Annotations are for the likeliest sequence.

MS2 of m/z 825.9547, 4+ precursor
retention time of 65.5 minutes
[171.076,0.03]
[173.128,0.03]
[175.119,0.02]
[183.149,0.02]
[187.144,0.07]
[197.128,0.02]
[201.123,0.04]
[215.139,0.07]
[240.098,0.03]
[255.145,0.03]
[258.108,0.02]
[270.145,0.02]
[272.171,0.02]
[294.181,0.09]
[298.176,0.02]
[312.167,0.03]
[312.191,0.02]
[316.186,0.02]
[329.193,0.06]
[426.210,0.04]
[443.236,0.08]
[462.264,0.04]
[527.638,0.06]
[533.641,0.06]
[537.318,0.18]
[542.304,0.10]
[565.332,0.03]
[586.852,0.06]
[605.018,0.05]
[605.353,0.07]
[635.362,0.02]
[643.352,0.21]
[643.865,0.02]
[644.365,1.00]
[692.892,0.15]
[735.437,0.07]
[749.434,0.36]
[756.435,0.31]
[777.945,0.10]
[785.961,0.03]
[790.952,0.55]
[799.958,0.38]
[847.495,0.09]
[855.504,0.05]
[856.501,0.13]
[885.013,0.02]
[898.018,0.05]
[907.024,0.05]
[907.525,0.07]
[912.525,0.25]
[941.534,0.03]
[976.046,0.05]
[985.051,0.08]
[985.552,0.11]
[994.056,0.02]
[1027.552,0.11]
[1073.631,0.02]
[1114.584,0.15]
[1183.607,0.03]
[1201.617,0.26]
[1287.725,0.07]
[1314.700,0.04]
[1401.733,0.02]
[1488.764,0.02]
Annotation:
| m/z | ion |
|---|---|
| 175.119 | y1 +R |
| 272.171 | y2 +P |
| 329.193 | y3 +G |
| 443.236 | y4 +N |
| 542.304 | y5 +V |
| 643.352 | y6 +T |
| 756.435 | y7 +L |
| 855.504 | y8 +V |
| 912.525 | y9 +G |
| 1027.552 | y10 +D |
| 1114.584 | y11 +S |
| 1201.617 | y12 +S |
| 1314.700 | y13 +L |
| 1401.733 | y14 +S |
| 1488.764 | y15 +S |
| 1073.631 | b7 |
| 537.318 | b7 2+ |
| 586.852 | b8 2+ +V |
| 1287.725 | b9 +D |
| 644.365 | b9 2+ |
| 692.892 | b10 2+ +P |
| 462.264 | b10 3+ |
| 749.434 | b11 2+ +L |
| 799.958 | b12 2+ +T |
| 533.641 | b12 3+ |
| 856.501 | b13 2+ +I |
| 907.024 | b14 2+ +T |
| 605.018 | b14 3+ |
| 994.056 | b16 2+ +SS |
| 255.145 | y2-NH3 |
| 312.167 | y3-NH3 |
| 426.210 | y4-NH3 |
| 1183.607 | y12-H2O |
| 635.362 | b9-H2O 2+ |
| 790.952 | b12-H2O 2+ |
| 847.495 | b13-H2O 2+ |
| 898.018 | b14-H2O 2+ |
| 941.534 | b15-H2O 2+ |
| 985.051 | b16-H2O 2+ |
| 985.552 | b16-NH3 2+ |
| 173.128 | internal SL-CO |
| 187.144 | internal LT-CO |
| 197.128 | internal LT-H2O |
| 201.123 | internal SL |
| 215.139 | internal LT |
| 294.181 | internal PLT-H2O |
| 298.176 | internal TIT-H2O |
| 312.191 | internal PLT |
| 316.186 | internal TIT |
| 605.353 | b14 3+ iso1 |
| 907.525 | b14 2+ iso1 |
Sequence: (tmt)-KYRIPADVDPLTITSSLSSDGVLTVNGPR (firm)
Mods: a TMT 6/10/11-plex tag on the N-terminus; Theoretical neutral mass: 3299.7928 Da; Source protein: Alpha-crystallin B chain (Cryab, P23927); Species: Mus musculus; Precursor neutral mass: 3299.790 Da

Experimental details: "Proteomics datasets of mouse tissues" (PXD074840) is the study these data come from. Source species: Mus musculus. Sample details: strain: C57BL/6N; sex: male and female mixed in TMT set. Proteolytic enzyme: trypsin. Spectra were acquired by HCD fragmentation; the instrument was Orbitrap Exploris 240.